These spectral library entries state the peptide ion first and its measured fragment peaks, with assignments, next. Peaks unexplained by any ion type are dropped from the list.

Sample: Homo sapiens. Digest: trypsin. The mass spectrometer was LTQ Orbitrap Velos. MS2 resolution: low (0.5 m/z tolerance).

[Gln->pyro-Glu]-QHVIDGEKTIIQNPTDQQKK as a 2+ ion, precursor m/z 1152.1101
348.15 265 b3
514.27 210 y4-NH3
531.21 327 y4
576.27 618 b5
762.33 239 b7
844.49 443 y7
845.32 171 y7 iso1
864.67 556 y15²⁺
890.33 195 b8
958.42 245 y8
1079.22 525 b19²⁺
1086.21 313 y9
1104.29 377 b10
1199.60 563 y10
1217.50 298 b11
1312.78 202 y11
1345.52 282 b12
1413.59 294 y12
1414.74 171 y12 iso1
1459.60 523 b13
1460.58 186 b13 iso1
1541.77 163 y13
1709.64 175 y15-H2O
1727.69 1000 y15
1728.76 511 y15 iso1
1754.69 243 b16-H2O
1772.71 972 b16
1773.73 441 b16 iso1
Match confidence: almost certain, 99%

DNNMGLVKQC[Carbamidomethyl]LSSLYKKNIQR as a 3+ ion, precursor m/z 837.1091
530.22 185 y4
628.17 123 b6-NH3 or b11-H2O²⁺
658.43 217 y5
755.38 125 y12²⁺
761.02 162 y19³⁺
786.45 221 y6
799.02 1000 y20³⁺
819.29 204 y13²⁺
883.66 595 y14²⁺
933.07 356 y15²⁺
989.70 173 y16²⁺
1000.62 242 b9
1017.93 692 y17²⁺
1047.70 118 b18²⁺
1083.77 297 y18²⁺
Match confidence: almost certain, 99%

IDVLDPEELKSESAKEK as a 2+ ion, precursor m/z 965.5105
413.26 49 a4
556.08 87 b5
562.18 53 y5
678.80 108 y12-H2O²⁺
687.88 563 y12²⁺
745.55 110 y13²⁺
778.38 167 y7
851.53 472 y15²⁺
892.59 198 b16²⁺
906.39 100 y8
1019.64 100 y9
1024.29 82 b9
1131.59 55 y10-NH3
1148.52 65 y10
1357.67 51 y12-NH3
1374.53 1000 y12
1375.65 742 y12 iso1
1654.59 77 b15
Match confidence: almost certain, 99%